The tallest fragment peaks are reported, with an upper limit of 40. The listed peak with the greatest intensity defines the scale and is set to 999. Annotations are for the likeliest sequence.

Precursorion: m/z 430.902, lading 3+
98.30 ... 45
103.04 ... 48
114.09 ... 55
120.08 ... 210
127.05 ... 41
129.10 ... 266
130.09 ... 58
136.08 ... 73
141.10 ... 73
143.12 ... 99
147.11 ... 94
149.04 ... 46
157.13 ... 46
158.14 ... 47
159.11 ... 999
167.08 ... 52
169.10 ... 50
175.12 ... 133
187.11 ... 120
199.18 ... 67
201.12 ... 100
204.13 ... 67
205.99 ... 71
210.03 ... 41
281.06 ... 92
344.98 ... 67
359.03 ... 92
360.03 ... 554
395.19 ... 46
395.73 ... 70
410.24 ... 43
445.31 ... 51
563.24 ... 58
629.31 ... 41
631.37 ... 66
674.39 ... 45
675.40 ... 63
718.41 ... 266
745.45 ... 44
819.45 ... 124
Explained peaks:
147.11 y1
204.13 y2
445.31 y4
631.37 y6
718.41 y7
819.45 y8
410.24 y8^2
187.11 b2
129.10 y1-H2O
130.09 y1-NH3
169.10 b2-H2O
159.11 a2
Possible identities: {"SVGDLTSADLKGK": 0.99}
PTMs: none
Intensity explained: 48%
Bond coverage: 7 of 12
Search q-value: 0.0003
Organism: Arabidopsis thaliana
Neutral mass: 1289.684 Da
Order not fixed by the main ion series: S1-V2, G3-L5, A8-D9, L10-K11

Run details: The origin of the sample is Arabidopsis thaliana. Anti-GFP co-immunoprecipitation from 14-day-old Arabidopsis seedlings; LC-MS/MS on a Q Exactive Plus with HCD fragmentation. Experimental condition: material: seedlings; time: 14 days; extract: anti-GFP co-immunoprecipitate. Cleaved with trypsin. These are deconvoluted peaks, so an ion of higher charge, the precursor included, can appear at its 1+ m/z.